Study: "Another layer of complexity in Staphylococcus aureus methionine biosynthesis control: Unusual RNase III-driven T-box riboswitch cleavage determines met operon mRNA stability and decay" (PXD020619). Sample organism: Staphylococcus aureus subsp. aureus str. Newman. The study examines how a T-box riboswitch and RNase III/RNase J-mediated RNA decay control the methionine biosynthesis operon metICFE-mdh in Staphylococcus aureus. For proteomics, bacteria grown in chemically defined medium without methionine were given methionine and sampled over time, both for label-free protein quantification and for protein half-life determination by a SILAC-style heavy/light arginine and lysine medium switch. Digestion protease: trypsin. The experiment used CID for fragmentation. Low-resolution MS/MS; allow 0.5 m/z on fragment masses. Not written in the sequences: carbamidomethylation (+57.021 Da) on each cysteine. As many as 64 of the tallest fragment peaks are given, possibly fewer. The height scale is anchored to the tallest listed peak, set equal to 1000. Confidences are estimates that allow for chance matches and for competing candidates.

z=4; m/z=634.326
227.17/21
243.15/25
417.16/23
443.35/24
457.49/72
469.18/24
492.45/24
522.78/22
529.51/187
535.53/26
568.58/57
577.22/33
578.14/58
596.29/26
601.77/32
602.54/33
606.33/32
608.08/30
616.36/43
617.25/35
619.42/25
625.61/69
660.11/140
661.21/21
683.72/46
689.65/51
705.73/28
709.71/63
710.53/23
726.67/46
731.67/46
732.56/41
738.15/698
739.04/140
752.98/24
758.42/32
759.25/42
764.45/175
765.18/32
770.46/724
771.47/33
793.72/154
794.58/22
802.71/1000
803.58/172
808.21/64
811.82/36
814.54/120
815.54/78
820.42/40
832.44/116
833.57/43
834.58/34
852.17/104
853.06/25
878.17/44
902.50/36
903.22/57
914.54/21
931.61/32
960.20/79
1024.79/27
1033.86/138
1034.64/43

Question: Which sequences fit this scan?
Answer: LLNQFDTVEGVYEHLDEISGKK
ID confidence: secure

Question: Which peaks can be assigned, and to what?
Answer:
227.17,b2+
469.18,b4+
529.51,y14-H2O+++
616.36,b5+
660.11,y11++
738.15,y13++
758.42,y7-H2O+
770.46,y20+++
793.72,y14-H2O++ or y14-NH3++
802.71,y14++
814.54,b14-H2O++ or b7-H2O+
832.44,b7+
833.57,b7+ isotope
852.17,y15++
902.50,y16++
931.61,b8+
960.20,y17++
1033.86,y18++

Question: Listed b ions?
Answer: b2, b4, b5, b7 and b8.